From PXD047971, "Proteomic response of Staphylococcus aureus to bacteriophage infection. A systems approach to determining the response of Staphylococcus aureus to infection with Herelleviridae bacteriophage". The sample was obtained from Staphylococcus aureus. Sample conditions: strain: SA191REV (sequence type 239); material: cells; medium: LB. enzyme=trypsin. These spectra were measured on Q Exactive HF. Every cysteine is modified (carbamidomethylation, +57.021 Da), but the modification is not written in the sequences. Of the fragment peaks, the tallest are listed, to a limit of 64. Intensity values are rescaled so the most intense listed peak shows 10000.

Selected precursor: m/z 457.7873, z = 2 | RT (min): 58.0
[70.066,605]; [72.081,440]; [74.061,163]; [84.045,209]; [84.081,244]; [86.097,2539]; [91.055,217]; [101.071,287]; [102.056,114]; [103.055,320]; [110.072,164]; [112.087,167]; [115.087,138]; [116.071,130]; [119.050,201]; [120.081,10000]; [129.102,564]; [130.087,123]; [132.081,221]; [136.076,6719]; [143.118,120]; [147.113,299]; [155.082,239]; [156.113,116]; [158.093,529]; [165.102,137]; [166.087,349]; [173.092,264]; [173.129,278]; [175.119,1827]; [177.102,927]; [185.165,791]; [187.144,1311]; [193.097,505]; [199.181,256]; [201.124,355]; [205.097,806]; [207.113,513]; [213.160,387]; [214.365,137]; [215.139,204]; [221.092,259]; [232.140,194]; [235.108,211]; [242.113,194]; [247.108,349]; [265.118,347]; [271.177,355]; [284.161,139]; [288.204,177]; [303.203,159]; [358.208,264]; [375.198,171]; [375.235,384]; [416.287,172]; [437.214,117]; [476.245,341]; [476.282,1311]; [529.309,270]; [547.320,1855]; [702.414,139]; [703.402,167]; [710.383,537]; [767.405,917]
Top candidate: IVLITGGNK (good, 90%)
Modified residues: none
Monoisotopic mass: 913.5597 Da
Error: +0.4 ppm
Bond coverage: 4 of 8
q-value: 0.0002
Neutral mass: 913.560 Da
Fragment ions: 86.097 imm. L/I; 185.165 a2+; 129.102 y1-H2O+; 72.081 imm. V; 213.160 b2+; 476.245 y5+; 147.113 y1+; 84.081 imm. K-NH3; 375.198 y4+; 74.061 imm. T; 702.414 y7+; 130.087 y1-NH3+